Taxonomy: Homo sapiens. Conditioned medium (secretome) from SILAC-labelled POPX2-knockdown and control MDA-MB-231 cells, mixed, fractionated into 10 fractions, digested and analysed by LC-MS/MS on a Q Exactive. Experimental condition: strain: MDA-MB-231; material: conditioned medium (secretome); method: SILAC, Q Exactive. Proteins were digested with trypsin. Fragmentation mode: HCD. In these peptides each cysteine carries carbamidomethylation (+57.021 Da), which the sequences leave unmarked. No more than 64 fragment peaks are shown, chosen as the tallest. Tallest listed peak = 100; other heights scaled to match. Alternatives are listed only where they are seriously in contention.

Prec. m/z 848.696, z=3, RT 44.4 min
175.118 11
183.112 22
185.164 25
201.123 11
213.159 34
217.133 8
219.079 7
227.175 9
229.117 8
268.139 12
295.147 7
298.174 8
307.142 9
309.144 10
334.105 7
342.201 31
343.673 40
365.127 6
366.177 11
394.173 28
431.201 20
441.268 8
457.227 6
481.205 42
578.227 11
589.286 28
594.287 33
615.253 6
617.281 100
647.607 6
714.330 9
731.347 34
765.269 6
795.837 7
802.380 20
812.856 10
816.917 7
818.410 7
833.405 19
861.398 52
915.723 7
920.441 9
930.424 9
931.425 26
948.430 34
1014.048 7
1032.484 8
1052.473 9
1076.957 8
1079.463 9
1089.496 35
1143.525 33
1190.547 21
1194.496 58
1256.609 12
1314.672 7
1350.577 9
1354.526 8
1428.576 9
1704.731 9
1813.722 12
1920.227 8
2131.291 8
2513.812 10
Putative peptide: (pyro)-QRYWPFSMDCTGTEAHISSCK
P(correct): 99%
Calculated mass: 2543.0668 Da; Protein's organism: Homo sapiens; Precursor neutral mass: 2543.066 Da; Order taken from the database: Q1-R2, G12-T13, C20-K21
Fragment assignments: 183.112 int IS-H2O | 201.123 int IS | 219.079 int SM | 268.139 b2+ | 307.142 y2+ | 309.144 b4++ | 334.105 int SMD | 366.177 y6++ | 394.173 y3+ | 431.201 b3+ | 481.205 y4+ | 578.227 int PFSMD | 589.286 a4+ | 594.287 y5+ | 617.281 b4+ | 714.330 b5+ | 731.347 y6+ | 802.380 y7+ | 833.405 a6+ | 861.398 b6+ | 920.441 a7+ | 930.424 b7-H2O+ | 931.425 y8+ | 948.430 b7+ | 1079.463 b8+ | 1089.496 y10+ | 1190.547 y11+ | 1194.496 b9+ | 1350.577 y12+ | 1354.526 b10+ | 1813.722 b15+